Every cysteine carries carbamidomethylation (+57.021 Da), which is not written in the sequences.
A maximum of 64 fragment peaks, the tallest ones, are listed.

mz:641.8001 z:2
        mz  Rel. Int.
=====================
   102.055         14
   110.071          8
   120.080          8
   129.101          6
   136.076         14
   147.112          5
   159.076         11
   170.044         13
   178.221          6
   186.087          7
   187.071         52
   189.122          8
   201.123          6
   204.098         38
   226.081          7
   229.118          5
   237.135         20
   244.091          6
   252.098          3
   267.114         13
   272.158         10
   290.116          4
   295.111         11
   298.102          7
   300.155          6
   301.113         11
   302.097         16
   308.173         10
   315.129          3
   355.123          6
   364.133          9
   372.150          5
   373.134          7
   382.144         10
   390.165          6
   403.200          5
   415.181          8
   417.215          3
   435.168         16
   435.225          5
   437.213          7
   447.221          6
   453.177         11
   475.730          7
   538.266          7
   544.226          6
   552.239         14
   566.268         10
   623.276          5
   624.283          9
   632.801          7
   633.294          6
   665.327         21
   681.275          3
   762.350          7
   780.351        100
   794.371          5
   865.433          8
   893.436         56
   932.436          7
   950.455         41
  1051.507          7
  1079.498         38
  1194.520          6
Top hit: VHAEDLDLGENA
Reliability: 99%
Precursor error: +1.5 ppm
Matched intensity: 70%
Bonds covered: 9 of 11
Observed mass: 1281.586 Da
Termini: one end was not made by the enzyme
Residues the ladder does not order: V1-H2, N11-A12
Fragment matches: b7 at 780.351; b8 at 893.436; y2-NH3 at 187.071; b9 at 950.455; y2 at 204.098; b10 at 1079.498; b6 at 665.327; b2 at 237.135; Imm-E at 102.055; b5 at 552.239; internal GEN at 301.113; internal HAED at 453.177; b3 at 308.173; Imm-H at 110.071; internal DLGE at 415.181; a8 at 865.433; prec-H2O++ at 632.801; a10 at 1051.507; y4-NH3 at 373.134; b7-H2O at 762.350; b9-H2O at 932.436; b9++ at 475.730; y2-H2O at 186.087; internal EN-H2O at 226.081; b4 at 437.213; prec-H2O++ iso1 at 633.294; internal EN at 244.091; b8++ at 447.221; internal DL-CO at 201.123; internal LGE at 300.155; y4 at 390.165; y4-H2O at 372.150; internal DL at 229.118; y3-H2O at 315.129

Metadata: Conditions of this sample: run type: standard; material: synthetic tryptic peptide pool. Fragmentation was carried out by HCD, with Orbitrap Fusion ETD as the instrument. Origin: chemical peptide synthesis.